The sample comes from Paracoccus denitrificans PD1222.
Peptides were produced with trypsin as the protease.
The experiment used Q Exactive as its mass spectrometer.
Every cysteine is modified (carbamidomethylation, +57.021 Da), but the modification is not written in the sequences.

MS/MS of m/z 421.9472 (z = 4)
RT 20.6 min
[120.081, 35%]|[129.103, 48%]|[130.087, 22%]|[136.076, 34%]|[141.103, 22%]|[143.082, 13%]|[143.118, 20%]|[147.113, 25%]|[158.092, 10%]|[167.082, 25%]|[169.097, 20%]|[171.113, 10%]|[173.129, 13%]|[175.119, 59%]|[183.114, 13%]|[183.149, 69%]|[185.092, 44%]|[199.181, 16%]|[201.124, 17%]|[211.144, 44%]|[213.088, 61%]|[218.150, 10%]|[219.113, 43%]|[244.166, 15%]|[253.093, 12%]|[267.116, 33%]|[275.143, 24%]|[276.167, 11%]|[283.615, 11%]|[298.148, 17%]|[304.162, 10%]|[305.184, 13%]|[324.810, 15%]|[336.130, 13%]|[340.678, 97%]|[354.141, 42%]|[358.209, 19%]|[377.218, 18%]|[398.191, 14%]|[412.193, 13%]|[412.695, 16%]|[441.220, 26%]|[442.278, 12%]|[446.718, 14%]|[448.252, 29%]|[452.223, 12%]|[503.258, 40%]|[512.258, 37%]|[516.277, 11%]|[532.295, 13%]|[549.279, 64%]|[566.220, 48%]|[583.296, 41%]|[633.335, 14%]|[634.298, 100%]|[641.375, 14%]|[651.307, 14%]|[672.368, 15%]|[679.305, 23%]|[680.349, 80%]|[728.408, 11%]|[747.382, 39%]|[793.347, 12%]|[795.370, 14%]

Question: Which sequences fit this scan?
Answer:
1) TDHPDLNPDPAAHER 99%

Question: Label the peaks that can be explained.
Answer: 175.119 y1+, 304.162 y2+, 441.220 y3+, 512.258 y4+, 583.296 y5+, 680.349 y6+, 340.678 y6++, 795.370 y7+, 398.191 y7++, 446.718 y8++, 298.148 y8+++, 354.141 b3+, 566.220 b5+, 283.615 b5++, 679.305 b6+, 793.347 b7+, 158.092 y1-NH3+, 336.130 b3-H2O+, 651.307 a6+

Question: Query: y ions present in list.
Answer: y1, y2, y3, y4, y5, y6, y7 and y8.

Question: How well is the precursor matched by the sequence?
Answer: m/z (calc) = 421.9473; error = -0.2 ppm.

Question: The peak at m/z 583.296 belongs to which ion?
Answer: The identity of the m/z 583.296 peak is y5+: the last 5 residues (AAHER), charge 1+.

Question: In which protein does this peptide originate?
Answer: Chaperone DnaJ domain protein (Pden_0507, A1AZC5), residues 30 to 44.